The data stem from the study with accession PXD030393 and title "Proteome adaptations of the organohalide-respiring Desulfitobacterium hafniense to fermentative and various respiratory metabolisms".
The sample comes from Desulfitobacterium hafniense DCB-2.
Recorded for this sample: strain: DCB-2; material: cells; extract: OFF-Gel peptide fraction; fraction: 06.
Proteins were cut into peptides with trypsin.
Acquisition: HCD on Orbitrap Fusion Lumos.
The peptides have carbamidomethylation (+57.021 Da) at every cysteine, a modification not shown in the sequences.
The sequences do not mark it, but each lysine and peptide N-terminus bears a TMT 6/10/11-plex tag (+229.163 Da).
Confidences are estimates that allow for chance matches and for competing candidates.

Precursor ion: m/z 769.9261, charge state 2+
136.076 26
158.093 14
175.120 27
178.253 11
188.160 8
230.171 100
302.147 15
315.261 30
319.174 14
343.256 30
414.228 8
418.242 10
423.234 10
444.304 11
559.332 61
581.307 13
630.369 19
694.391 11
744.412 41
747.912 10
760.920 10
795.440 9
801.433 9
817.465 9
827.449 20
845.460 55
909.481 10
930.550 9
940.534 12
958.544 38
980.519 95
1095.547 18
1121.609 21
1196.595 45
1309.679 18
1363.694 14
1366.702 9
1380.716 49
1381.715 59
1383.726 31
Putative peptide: LTDANTLYVGSR
How sure: firm, 99%
Other contenders: none
Mass error: +4.8 ppm
Matched intensity: 77%
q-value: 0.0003
Protein match: 4Fe-4S ferredoxin iron-sulfur binding domain protein (Dhaf_4103, B8FTM0)
Measured neutral mass: 1537.838 Da
Termini: one end was not made by the enzyme
Fragment annotation: intact tag (230.171), y9 (980.519), b3 (559.332), b6 (845.460), y11 (1196.595), b5 (744.412), b7 (958.544), b1 (343.256), a1 (315.261), y1 (175.120), immonium Y (136.076), b8 (1121.609), b6-H2O (827.449), b4 (630.369), y10 (1095.547), y3-NH3 (302.147), y1-NH3 (158.093), y3 (319.174), y5 (581.307), b7-H2O (940.534), y6 (694.391), b2 (444.304), precursor-H2O^2+ (760.920), y8 (909.481), y4 (418.242), a6 (817.465), a7 (930.550), y7 (795.440)